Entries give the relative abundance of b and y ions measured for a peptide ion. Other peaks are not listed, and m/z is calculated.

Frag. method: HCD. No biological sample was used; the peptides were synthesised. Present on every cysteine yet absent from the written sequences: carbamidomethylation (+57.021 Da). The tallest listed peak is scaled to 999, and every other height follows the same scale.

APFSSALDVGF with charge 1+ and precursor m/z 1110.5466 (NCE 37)
{166.086, 70} = y1
{169.097, 999} = b2
{223.108, 150} = y2
{316.166, 599} = b3
{322.176, 40} = y3
{403.198, 480} = b4
{437.203, 20} = y4
{490.230, 599} = b5
{561.267, 260} = b6
{674.351, 90} = b7
{789.378, 240} = b8

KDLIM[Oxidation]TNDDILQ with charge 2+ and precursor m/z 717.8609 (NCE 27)
{147.076, 999} = y1
{244.129, 40} = b2
{260.160, 699} = y2
{357.213, 30} = b3
{373.245, 10} = y3
{470.297, 90} = b4
{531.742, 110} = b9^2+
{588.284, 50} = b10^2+
{617.333, 80} = b5
{644.826, 10} = b11^2+
{718.380, 50} = b6
{818.389, 20} = y7
{832.423, 20} = b7
{947.450, 30} = b8
{965.424, 20} = y8
{1062.477, 290} = b9
{1175.561, 579} = b10
{1288.645, 380} = b11

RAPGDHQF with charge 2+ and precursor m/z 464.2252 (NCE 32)
{166.086, 50} = y1
{228.146, 40} = b2
{294.145, 60} = y2
{317.656, 310} = b6^2+
{381.686, 370} = b7^2+
{431.204, 30} = y3
{497.247, 999} = b5
{634.306, 549} = b6
{700.305, 30} = y6

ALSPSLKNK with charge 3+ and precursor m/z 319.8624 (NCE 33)
{147.113, 160} = y1
{185.128, 170} = b2
{261.156, 759} = y2
{295.187, 70} = y5^2+
{343.713, 849} = y6^2+
{369.213, 20} = b4
{387.229, 130} = y7^2+
{389.251, 460} = y3
{502.335, 300} = y4
{589.367, 999} = y5
{686.420, 210} = y6
{773.452, 30} = y7

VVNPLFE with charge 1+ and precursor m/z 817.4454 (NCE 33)
{148.060, 60} = y1
{199.144, 380} = b2
{295.129, 999} = y2
{313.187, 729} = b3
{408.213, 100} = y3
{410.240, 420} = b4
{505.266, 959} = y4
{523.324, 60} = b5
{619.309, 70} = y5

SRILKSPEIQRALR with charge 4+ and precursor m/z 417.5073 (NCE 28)
{175.119, 50} = y1
{244.140, 60} = b2
{299.705, 20} = b5^2+
{322.204, 30} = y5^2+
{328.198, 639} = y8^3+
{343.221, 330} = b6^2+
{357.209, 140} = y9^3+
{359.240, 20} = y3
{378.746, 160} = y6^2+
{399.907, 20} = y10^3+
{443.267, 230} = y7^2+
{456.269, 10} = b8^2+
{470.309, 220} = b4
{491.793, 999} = y8^2+
{535.309, 410} = y9^2+
{598.404, 190} = b5
{599.357, 40} = y10^2+
{685.436, 30} = b6

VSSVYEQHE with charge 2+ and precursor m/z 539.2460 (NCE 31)
{148.060, 20} = y1
{187.108, 649} = b2
{274.140, 90} = b3
{285.119, 569} = y2
{353.146, 120} = y5^2+
{373.208, 30} = b4
{413.178, 230} = y3
{542.221, 290} = y4
{705.284, 999} = y5
{804.352, 200} = y6
{891.384, 589} = y7
{978.416, 460} = y8